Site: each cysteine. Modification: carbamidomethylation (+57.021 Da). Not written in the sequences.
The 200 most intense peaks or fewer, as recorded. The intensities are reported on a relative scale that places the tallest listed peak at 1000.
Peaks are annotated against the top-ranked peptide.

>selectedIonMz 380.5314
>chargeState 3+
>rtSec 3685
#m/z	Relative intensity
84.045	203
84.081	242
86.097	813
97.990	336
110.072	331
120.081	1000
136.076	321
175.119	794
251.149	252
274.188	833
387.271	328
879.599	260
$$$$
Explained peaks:
y1 +R 175.119
y2 +V 274.188
y3 +L 387.271
b2 +LH 251.149
imm(E-H2O) 84.045
imm(L/I) 86.097
imm(H) 110.072
Peptide candidates: {"LHSENGDLVR": 0.90}
Explained intensity: 62% | Bonds covered: 4 of 9 | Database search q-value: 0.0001 | From protein: Myosin-4 (unc-54, P02566) | Location: 1289-1298 | Measured neutral mass: 1138.572 Da | Order not shown by the fragments: L1-H2, S3-D7

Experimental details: Sample organism: Caenorhabditis elegans. Experimental condition: material: whole animals, neuronal proteins labelled by TurboID; genotype: pkc-1(nj3) loss of function; pan-neuronal TurboID; time: young adult; extract: streptavidin-enriched proteins, total peptides. The proteins underwent trypsin digestion. Instrument used: Q Exactive HF. Fragmentation used: HCD.